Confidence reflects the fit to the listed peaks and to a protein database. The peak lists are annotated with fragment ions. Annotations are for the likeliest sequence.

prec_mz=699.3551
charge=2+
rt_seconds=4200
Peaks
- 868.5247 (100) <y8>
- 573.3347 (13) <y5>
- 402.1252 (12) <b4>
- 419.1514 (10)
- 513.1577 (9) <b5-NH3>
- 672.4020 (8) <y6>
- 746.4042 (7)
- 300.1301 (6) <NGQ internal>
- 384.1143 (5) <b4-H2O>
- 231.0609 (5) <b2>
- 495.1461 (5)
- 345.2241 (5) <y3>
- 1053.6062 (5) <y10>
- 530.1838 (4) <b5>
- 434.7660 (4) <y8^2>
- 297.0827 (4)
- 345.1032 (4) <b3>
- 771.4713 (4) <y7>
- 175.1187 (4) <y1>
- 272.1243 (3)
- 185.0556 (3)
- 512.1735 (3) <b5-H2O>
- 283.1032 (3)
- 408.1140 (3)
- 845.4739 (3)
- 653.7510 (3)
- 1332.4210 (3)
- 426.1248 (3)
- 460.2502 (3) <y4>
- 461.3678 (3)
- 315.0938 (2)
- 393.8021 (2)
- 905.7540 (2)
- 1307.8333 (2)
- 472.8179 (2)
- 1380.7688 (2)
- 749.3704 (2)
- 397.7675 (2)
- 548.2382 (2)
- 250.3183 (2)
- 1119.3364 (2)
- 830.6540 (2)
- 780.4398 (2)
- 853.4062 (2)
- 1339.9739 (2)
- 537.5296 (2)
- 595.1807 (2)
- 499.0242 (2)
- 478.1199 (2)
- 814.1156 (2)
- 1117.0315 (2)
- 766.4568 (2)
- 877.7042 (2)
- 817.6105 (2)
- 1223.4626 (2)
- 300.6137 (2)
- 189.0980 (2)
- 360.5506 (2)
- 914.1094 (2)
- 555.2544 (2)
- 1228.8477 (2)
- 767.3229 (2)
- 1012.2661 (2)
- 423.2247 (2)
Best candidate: DDNGQPVVLDAVR (99%)
Monoisotopic mass: 1396.6947 Da; Explained intensity: 60%; Cleavages seen: 10 of 12; Source protein: Aspartate aminotransferase (CHLRE_06g257950v5, A0A2K3DMH6); Location: 75-87; Organism: Chlamydomonas reinhardtii; Observed mass: 1396.696 Da; Order taken from the database: A11-V12

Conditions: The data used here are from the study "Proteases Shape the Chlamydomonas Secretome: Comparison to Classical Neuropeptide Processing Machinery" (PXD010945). The sample material stems from Chlamydomonas reinhardtii. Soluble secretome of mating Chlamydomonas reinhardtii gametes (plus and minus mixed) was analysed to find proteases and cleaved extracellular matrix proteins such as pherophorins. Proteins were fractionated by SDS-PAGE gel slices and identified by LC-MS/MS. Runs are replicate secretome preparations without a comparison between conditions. The sample: material: soluble secretome of mating gametes; extract: SDS-PAGE gel slice, tryptic digest. Enzyme: trypsin. Measurements were performed with Orbitrap Fusion as the instrument.